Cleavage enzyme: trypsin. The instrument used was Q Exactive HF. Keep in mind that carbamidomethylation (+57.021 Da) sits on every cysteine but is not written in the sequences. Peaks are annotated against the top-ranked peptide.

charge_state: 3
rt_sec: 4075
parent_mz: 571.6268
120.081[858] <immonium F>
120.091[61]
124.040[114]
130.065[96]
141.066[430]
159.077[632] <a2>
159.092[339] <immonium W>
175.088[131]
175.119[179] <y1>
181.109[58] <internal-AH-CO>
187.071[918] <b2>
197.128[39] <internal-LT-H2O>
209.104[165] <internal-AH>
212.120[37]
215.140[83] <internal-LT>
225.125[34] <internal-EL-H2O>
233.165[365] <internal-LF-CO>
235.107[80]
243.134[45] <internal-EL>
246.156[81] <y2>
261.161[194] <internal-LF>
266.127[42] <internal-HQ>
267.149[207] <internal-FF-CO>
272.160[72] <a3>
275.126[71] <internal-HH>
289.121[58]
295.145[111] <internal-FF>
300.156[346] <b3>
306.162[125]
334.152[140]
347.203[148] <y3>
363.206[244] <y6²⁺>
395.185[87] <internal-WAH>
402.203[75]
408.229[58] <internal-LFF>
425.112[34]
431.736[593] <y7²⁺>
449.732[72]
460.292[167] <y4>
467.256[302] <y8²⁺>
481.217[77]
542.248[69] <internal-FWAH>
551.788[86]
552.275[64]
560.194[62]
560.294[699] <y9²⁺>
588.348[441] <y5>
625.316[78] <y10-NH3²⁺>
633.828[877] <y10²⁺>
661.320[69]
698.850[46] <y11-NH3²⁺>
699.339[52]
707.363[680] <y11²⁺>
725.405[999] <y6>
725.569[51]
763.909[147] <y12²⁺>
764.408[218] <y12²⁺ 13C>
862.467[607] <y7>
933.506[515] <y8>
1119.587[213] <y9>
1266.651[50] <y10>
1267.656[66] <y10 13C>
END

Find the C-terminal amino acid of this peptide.
Arginine, symbol R.

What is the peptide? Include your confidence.
GELFFWAHHQLTAR (confidence 99%)